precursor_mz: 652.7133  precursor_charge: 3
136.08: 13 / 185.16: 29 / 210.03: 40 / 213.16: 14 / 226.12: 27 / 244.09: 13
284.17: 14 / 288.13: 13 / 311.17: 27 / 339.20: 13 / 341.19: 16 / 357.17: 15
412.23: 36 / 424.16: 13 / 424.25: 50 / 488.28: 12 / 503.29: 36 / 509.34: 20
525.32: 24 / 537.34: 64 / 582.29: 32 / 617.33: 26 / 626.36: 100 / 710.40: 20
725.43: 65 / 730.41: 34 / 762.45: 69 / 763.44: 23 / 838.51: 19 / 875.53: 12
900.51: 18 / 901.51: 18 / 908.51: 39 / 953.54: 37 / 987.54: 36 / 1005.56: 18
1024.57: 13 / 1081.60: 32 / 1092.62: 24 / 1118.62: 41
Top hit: IPVNIPQLGADLVTIAGHK
Confidence in the match: near certain, 98%
Mods: none
Chemical formula: C89H150N24O25
Calculated mass: 1955.1204 Da
Mass error: -1.2 ppm
Bonds covered: 13 of 18
Source protein: Aminotransferase, class V superfamily protein (TGGT1_300120, S7UGI2)
Species: Toxoplasma gondii
Fragment annotation:
136.08: 13 unknown / 185.16: 29 internal LV-CO / 210.03: 40 unknown / 213.16: 14 internal LV / 226.12: 27 internal PQ / 244.09: 13 internal GAD
284.17: 14 y2+ / 288.13: 13 unknown / 311.17: 27 internal PVN / 339.20: 13 internal IPQ / 341.19: 16 y3+ / 357.17: 15 internal LGAD
412.23: 36 y4+ / 424.16: 13 unknown / 424.25: 50 b4+ / 488.28: 12 unknown / 503.29: 36 unknown / 509.34: 20 a5+
525.32: 24 y5+ / 537.34: 64 b5+ / 582.29: 32 internal PQLGAD / 617.33: 26 unknown / 626.36: 100 y6+ / 710.40: 20 y14++
725.43: 65 y7+ / 730.41: 34 unknown / 762.45: 69 b7+ / 763.44: 23 unknown / 838.51: 19 y8+ / 875.53: 12 b8+
900.51: 18 unknown / 901.51: 18 unknown / 908.51: 39 unknown / 953.54: 37 y9+ / 987.54: 36 unknown / 1005.56: 18 unknown
1024.57: 13 y10+ / 1081.60: 32 y11+ / 1092.62: 24 unknown / 1118.62: 41 b11+

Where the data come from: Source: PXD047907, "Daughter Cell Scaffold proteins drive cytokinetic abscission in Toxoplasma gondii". Source species: Toxoplasma gondii GT1. Sample details: material: tachyzoites. The digest was prepared with trypsin. The data come from Q Exactive.